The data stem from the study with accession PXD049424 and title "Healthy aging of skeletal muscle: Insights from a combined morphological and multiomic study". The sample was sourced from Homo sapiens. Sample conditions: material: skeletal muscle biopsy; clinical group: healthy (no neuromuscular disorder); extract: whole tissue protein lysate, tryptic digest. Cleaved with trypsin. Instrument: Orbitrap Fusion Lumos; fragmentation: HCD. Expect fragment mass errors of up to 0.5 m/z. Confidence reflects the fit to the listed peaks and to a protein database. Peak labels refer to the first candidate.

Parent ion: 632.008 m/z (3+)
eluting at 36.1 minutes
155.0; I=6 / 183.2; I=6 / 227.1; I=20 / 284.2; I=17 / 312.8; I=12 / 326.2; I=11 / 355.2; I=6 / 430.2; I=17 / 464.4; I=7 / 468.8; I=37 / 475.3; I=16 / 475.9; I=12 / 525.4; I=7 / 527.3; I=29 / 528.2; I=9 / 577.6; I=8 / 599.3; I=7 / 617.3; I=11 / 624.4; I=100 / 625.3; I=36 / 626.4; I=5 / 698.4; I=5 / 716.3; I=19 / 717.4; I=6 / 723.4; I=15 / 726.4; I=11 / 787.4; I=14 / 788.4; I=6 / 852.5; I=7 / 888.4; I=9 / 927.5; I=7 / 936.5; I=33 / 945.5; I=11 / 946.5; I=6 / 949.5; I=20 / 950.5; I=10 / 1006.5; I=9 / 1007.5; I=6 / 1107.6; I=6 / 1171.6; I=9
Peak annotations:
y5²⁺ 312.8
y3 430.2
b10-H2O²⁺ 464.4
y8²⁺ 475.3
y4 527.3
y4+i 528.2
b6-H2O 599.3
b6 617.3
y5 624.4
y5+i 625.3
b7-H2O 698.4
b7 716.3
b7+i 717.4
y6 723.4
b8 787.4
b8+i 788.4
y7 852.5
b9 888.4
b10-H2O 927.5
b10 945.5
b10+i 946.5
y8 949.5
y8+i 950.5
y9 1006.5
y9+i 1007.5
y10 1107.6
b12 1171.6
Sequence: KTQASTVATGPEVPPPWK (prob. 99%)
Calculated monoisotopic mass: 1892.9996 Da; Matched intensity: 70%; Backbone bonds with an ion: 10 of 17; Source protein: Titin (TTN, Q8WZ42); Residues: 329-346; Protein's organism: Homo sapiens; Neutral mass: 1893.002 Da